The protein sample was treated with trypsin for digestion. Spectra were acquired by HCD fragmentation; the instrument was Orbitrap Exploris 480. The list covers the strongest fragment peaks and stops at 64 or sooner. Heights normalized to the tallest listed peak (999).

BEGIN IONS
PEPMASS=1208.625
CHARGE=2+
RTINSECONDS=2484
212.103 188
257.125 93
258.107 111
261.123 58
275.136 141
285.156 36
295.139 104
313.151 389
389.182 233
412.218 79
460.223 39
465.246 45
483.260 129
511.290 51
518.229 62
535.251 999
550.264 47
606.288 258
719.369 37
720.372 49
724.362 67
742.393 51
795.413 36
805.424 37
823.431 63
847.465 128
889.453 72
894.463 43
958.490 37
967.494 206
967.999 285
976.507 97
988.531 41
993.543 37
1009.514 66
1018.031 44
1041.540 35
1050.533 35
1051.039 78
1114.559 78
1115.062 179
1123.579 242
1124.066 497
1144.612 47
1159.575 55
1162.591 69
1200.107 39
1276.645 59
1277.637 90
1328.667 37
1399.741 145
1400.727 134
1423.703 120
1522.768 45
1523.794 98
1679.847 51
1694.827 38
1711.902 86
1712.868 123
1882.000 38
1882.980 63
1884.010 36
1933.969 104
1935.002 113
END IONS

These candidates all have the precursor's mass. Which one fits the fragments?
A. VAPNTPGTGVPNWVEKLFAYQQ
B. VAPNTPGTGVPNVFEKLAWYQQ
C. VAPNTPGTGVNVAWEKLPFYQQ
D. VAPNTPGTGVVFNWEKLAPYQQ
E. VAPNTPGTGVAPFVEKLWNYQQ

Candidate D. Matches among the b and y ions: 9 for A, 9 for B, 9 for C, 19 for D and 9 for E.

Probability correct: 99%
Assignments:
- 535.25: y4
- 313.15: internal PNT
- 968.00: y17++ M+1
- 606.29: y5
- 1123.58: y20++
- 389.18: internal PYQ
- 967.49: y17++
- 212.10: internal PN
- 1115.06: y20-NH3++
- 275.14: y2
- 483.26: b5
- 847.47: y7
- 1423.70: y11
- 258.11: y2-NH3
- 295.14: internal PNT-H2O
- 1933.97: y17
- 976.51: y8
- 257.13: y2-H2O
- 412.22: internal PGTGV
- 1114.56: y20-H2O++
- 1162.59: y9
- 1009.51: y18-NH3++
- 518.23: y4-NH3
- 1276.65: y10
- 261.12: internal PY
- 511.29: internal PGTGVV
- 1679.85: b16-H2O
- 720.37: b8-H2O
- 1522.77: y12
- 465.25: b5-H2O
- 1018.03: y18++
- 894.46: b10
- 460.22: internal APYQ
- 1200.11: precursor-NH3++
- 1882.00: b18
- 993.54: b11
- 719.37: y6
- 958.49: y8-H2O
- 795.41: b9